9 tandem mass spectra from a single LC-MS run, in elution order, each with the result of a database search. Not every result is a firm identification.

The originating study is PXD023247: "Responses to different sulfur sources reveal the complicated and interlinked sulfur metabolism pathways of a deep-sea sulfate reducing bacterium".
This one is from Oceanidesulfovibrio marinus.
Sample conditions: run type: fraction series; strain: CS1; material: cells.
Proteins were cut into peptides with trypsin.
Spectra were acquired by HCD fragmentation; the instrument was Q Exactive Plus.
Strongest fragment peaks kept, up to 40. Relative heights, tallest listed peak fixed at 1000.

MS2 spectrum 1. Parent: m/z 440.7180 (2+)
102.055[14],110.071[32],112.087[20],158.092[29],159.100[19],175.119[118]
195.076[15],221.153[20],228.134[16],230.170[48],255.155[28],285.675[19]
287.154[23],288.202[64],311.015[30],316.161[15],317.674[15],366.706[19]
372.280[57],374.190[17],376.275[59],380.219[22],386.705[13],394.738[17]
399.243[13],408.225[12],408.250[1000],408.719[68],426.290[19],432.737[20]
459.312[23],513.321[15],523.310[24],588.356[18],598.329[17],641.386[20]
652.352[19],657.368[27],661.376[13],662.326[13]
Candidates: unidentified
Measured neutral mass: 879.421 Da

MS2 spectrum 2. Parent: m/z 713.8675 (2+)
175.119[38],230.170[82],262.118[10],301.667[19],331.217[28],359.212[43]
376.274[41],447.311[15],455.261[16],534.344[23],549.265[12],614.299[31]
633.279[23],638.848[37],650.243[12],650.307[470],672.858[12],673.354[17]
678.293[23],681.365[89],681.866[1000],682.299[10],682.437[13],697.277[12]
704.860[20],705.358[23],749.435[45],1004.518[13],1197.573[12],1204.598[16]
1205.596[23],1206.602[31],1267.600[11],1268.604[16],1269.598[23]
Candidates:
  (tmt)-EM(ox)GDNTSAK(tmt) (probable, 90%)
Modified residues: a TMT 6/10/11-plex tag on the N-terminus, oxidation on M2 and a TMT 6/10/11-plex tag on K9
Molecular formula: C52[13C]8H101N13[15N]2O22S
Precursor error: +2.0 ppm
Share of listed intensity explained: 60%
Bonds covered: 5 of 8
Species: Oceanidesulfovibrio marinus
Measured neutral mass: 1425.720 Da
Interpreted peaks: y1 = 376.274, y2 = 447.311, y3 = 534.344, y5 = 749.435, b1 = 359.212, b4 = 678.293, y8-CH4SO = 1004.518, b4-CH4SO = 614.299, a1 = 331.217, p-CH4SO++ = 681.866, p-H2O++ = 704.860, tag ion = 230.170, p-H2O++ iso1 = 705.358

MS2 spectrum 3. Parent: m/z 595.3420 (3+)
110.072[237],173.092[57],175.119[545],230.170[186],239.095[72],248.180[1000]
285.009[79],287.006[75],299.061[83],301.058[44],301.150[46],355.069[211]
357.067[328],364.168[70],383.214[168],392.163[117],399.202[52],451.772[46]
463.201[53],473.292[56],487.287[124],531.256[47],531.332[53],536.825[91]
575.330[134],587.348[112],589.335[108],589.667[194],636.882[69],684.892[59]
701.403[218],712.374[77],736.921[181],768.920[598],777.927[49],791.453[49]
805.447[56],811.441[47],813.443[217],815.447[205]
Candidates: unidentified
Measured neutral mass: 1783.004 Da

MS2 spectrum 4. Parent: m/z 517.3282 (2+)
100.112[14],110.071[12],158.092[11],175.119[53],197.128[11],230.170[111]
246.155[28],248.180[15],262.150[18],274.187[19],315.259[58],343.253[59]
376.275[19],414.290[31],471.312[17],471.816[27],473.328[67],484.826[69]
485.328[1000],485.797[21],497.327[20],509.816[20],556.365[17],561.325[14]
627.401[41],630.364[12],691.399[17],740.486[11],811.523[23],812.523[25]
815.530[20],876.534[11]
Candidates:
  (tmt)-LARFAAR (uncertain, 55%)
  other (uncertain, 45%)
Measured neutral mass: 1032.642 Da
Interpreted peaks: y1 = 175.119, y2 = 246.155, y6 = 691.399, b1 = 343.253, b2 = 414.290, y1-NH3 = 158.092, a1 = 315.259, tag ion = 230.170

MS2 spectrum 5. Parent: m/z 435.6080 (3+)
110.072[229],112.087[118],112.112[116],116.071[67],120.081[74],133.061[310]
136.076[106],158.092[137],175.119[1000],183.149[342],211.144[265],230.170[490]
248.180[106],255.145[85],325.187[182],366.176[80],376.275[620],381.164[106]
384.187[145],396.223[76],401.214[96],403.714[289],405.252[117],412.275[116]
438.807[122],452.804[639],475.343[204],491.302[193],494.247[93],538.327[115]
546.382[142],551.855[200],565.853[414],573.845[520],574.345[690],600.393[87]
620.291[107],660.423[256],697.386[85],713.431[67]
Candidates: no reliable match
Measured neutral mass: 1303.802 Da

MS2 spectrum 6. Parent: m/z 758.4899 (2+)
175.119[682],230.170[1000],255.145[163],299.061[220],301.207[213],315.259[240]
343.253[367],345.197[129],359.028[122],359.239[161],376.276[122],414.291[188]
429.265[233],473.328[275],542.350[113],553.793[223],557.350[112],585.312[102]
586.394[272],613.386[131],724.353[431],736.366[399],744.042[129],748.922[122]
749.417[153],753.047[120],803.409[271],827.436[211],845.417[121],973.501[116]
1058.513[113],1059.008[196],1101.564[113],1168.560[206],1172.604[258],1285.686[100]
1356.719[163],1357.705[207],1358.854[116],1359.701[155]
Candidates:
  (tmt)-DLVEK(tmt)PK(tmt) (probable, 90%)
Modified residues: a TMT 6/10/11-plex tag on the N-terminus, a TMT 6/10/11-plex tag on K5 and a TMT 6/10/11-plex tag on K7
Molecular formula: C61[13C]12H125N12[15N]3O18
Precursor error: +0.8 ppm
Share of listed intensity explained: 22%
Bonds covered: 4 of 6
Species: Oceanidesulfovibrio marinus
Measured neutral mass: 1514.965 Da
Interpreted peaks: y1 = 376.276, y2 = 473.328, y6++ = 586.394, b1 = 345.197, b3 = 557.350, tag ion = 230.170
Probably co-isolated: (tmt)-TGSAQEFRPEDIEAQGGPR (3+, m/z 758.72): y1 = 175.119, y6 = 585.312, b6 = 803.409, y8 = 827.436, y11 = 1168.560

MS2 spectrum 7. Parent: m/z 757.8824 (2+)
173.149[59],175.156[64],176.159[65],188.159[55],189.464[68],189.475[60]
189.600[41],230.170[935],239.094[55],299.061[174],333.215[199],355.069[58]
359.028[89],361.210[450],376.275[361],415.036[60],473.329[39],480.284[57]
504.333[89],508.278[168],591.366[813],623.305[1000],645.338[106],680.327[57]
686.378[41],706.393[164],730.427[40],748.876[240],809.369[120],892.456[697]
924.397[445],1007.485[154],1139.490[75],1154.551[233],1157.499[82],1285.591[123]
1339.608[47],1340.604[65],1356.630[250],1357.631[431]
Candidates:
  (tmt)-MFDGEDSQK(tmt) (secure, 99%)
Modified residues: a TMT 6/10/11-plex tag on the N-terminus and a TMT 6/10/11-plex tag on K9
Molecular formula: C59[13C]8H105N13[15N]2O22S
Precursor error: +0.9 ppm
Share of listed intensity explained: 75%
Bonds covered: 8 of 8
Species: Oceanidesulfovibrio marinus
Measured neutral mass: 1513.750 Da
Interpreted peaks: y1 = 376.275, y2 = 504.333, y3 = 591.366, y4 = 706.393, y6 = 892.456, y7 = 1007.485, y8 = 1154.551, b1 = 361.210, b2 = 508.278, b3 = 623.305, b4 = 680.327, b5 = 809.369, b6 = 924.397, b8 = 1139.490, a1 = 333.215, a2 = 480.284, p-H2O++ = 748.876, tag ion = 230.170

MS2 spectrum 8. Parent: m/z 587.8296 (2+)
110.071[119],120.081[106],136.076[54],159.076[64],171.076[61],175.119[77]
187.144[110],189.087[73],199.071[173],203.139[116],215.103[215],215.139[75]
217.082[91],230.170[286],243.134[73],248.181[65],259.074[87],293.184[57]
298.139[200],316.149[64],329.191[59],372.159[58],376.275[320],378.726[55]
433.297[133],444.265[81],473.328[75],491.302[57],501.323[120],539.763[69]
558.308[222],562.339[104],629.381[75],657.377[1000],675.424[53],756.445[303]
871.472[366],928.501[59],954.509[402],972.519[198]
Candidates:
  (tmt)-VDGGVVDTIA (probable, 90%)
Modified residues: a TMT 6/10/11-plex tag on the N-terminus
Molecular formula: C48[13C]4H88N11[15N]O18
Precursor error: +0.2 ppm
Share of listed intensity explained: 68%
Bonds covered: 6 of 9
Measured neutral mass: 1173.645 Da
Interpreted peaks: y2 = 203.139, b2 = 444.265, b4 = 558.308, b5 = 657.377, b6 = 756.445, b7 = 871.472, b8 = 972.519, b8-H2O = 954.509, a5 = 629.381, internal-TI-CO = 187.144, internal-DT-CO = 189.087, internal-DT-H2O = 199.071, internal-VD = 215.103, internal-TI = 215.139, internal-DT = 217.082, internal-VDT-H2O = 298.139, internal-VDT = 316.149, tag ion = 230.170

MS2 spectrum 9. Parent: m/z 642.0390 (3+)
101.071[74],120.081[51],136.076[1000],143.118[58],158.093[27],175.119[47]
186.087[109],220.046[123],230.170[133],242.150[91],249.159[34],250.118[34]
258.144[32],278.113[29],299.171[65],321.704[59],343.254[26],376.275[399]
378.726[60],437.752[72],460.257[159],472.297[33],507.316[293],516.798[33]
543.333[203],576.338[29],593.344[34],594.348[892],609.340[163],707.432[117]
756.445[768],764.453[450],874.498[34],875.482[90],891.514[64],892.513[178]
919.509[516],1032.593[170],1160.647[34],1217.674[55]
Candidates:
  (tmt)-LEAVNYLQGISMK(tmt) (secure, 99%)
Modified residues: a TMT 6/10/11-plex tag on the N-terminus and a TMT 6/10/11-plex tag on K13
Molecular formula: C81[13C]8H148N18[15N]2O24S
Precursor error: +2.4 ppm
Share of listed intensity explained: 88%
Bonds covered: 11 of 12
Species: Oceanidesulfovibrio marinus
Measured neutral mass: 1923.095 Da
Interpreted peaks: y1 = 376.275, y2 = 507.316, y3 = 594.348, y4 = 707.432, y5 = 764.453, y6 = 892.513, b1 = 343.254, b2 = 472.297, b3 = 543.333, b5 = 756.445, b6 = 919.509, b7 = 1032.593, b8 = 1160.647, b9 = 1217.674, y3-H2O = 576.338, y6-H2O = 874.498, y6-NH3 = 875.482, y6-H2O++ = 437.752, a6 = 891.514, internal-QG-CO = 158.093, internal-QG = 186.087, internal-LQ = 242.150, internal-NY-CO = 250.118, internal-GIS = 258.144, internal-NY = 278.113, internal-LQG = 299.171, imm Q = 101.071, imm Y = 136.076, tag ion = 230.170